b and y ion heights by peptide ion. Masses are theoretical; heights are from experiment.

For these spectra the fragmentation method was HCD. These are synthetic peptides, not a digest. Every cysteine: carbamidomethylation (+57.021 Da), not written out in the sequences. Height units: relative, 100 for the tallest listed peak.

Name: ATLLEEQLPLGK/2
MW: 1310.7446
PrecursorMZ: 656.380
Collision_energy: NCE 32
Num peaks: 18
147.113 6 y1
173.092 14 b2
204.134 21 y2
286.176 16 b3
317.218 7 y3
399.260 5 b4
414.271 100 y4
457.253 1 y8^2
513.795 2 y9^2
527.355 13 y5
528.303 2 b5
655.414 7 y6
657.345 2 b6
784.456 25 y7
898.488 2 b8
913.499 52 y8
1026.583 32 y9
1139.667 8 y10

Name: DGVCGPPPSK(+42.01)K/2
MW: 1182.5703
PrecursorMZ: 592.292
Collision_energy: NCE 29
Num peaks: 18
147.113 8 y1
173.056 6 b2
272.124 32 b3
317.218 6 y2
348.208 32 y6^2
376.719 2 y7^2
404.250 3 y3
432.155 7 b4
456.734 61 y8^2
489.176 7 b5
501.303 19 y4
506.268 5 y9^2
586.229 1 b6
598.356 40 y5
695.409 90 y6
752.430 100 y7
912.461 62 y8
1037.472 1 b10

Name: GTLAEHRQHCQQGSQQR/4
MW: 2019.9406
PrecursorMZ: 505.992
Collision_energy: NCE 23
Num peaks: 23
159.076 11 b2
259.638 1 y4^2
303.178 3 y2
352.178 1 y6^2
431.236 8 y3
440.207 2 b11^3
472.240 1 b5
482.893 11 b12^3
496.222 5 y8^2
501.901 8 b13^3
515.763 3 b9^2
517.243 7 y12^3
518.268 7 y4
530.911 4 b14^3
560.257 7 y13^3
575.290 20 y5
583.936 48 y14^3
616.284 15 b16^3
621.631 100 y15^3
659.807 4 b11^2
703.348 3 y6
723.836 2 b12^2
752.347 2 b13^2

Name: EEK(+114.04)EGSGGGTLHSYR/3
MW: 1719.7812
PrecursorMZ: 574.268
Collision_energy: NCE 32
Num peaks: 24
175.119 9 y1
259.092 5 b2
281.640 29 y4^2
338.182 21 y2
388.706 5 y6^2
417.217 8 y7^2
425.214 54 y3
445.728 12 y8^2
474.238 37 y9^2
501.230 15 b3
517.754 27 y10^2
546.265 100 y11^2
562.273 85 y4
610.786 56 y12^2
675.357 28 y5
731.855 16 y13^2
776.405 9 y6
833.426 9 y7
890.448 11 y8
947.469 14 y9
1034.501 4 y10
1046.438 2 b10
1091.523 10 y11
1220.565 2 y12

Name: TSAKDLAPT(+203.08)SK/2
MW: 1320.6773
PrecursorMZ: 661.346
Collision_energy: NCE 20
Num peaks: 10
147.113 10 y1
388.219 14 b4
503.246 12 b5
531.787 17 y8^2
567.306 24 y9^2
635.325 77 y4
687.367 100 b7
706.362 16 y5
819.446 16 y6
934.473 56 y7

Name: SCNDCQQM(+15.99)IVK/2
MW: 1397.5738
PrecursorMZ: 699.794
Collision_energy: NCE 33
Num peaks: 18
147.113 61 y1
246.181 47 y2
248.070 100 b2
359.265 22 y3
362.113 8 b3
461.728 2 y7^2
477.140 22 b4
506.301 29 y4
634.359 28 y5
637.170 5 b5
656.278 4 y10^2
762.418 23 y6
765.229 4 b6
893.288 6 b7
922.448 35 y7
1037.475 33 y8
1040.323 4 b8
1151.518 60 y9

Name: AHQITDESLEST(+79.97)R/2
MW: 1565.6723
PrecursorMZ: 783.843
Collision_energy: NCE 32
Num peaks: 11
175.119 17 y1
209.103 100 b2
337.162 58 b3
450.246 15 b4
551.294 4 b5
748.325 11 y12^2
772.324 5 y6
1117.441 15 y9
1124.522 6 b10
1230.525 15 y10
1358.583 6 y11